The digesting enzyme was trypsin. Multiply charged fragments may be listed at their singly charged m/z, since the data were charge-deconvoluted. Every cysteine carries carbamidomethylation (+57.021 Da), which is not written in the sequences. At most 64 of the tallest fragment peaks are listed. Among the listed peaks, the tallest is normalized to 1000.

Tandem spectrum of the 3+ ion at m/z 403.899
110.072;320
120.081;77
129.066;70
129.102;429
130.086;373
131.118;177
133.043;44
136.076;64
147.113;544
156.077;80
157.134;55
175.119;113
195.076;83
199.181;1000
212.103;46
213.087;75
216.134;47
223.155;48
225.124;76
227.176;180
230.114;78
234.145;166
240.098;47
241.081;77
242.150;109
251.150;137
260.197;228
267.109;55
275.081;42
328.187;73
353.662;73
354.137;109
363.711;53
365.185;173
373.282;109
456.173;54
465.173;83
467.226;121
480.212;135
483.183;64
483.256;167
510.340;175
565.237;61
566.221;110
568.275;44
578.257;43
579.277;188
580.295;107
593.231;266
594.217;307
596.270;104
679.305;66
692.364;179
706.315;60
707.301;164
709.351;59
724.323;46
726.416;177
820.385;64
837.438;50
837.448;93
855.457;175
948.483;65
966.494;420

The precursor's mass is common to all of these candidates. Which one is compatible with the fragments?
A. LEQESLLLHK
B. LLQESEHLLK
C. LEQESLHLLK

Option B.

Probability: 99%
Ion assignments: 147.113 [y1] | 260.197 [y2] | 373.282 [y3] | 510.340 [y4] | 726.416 [y6] | 363.711 [y6^2] | 855.457 [y7] | 227.176 [b2] | 129.102 [y1-H2O] | 130.086 [y1-NH3] | 837.448 [y7-H2O] | 966.494 [y8-NH3] | 483.256 [y8-H2O^2] | 820.385 [b7-NH3] | 199.181 [a2] | 223.155 [internal-HL-CO] | 242.150 [internal-LQ] | 251.150 [internal-HL] | 267.109 [internal-EH] | 467.226 [internal-SEHL] | 483.183 [internal-ESEH] | 110.072 [immonium H]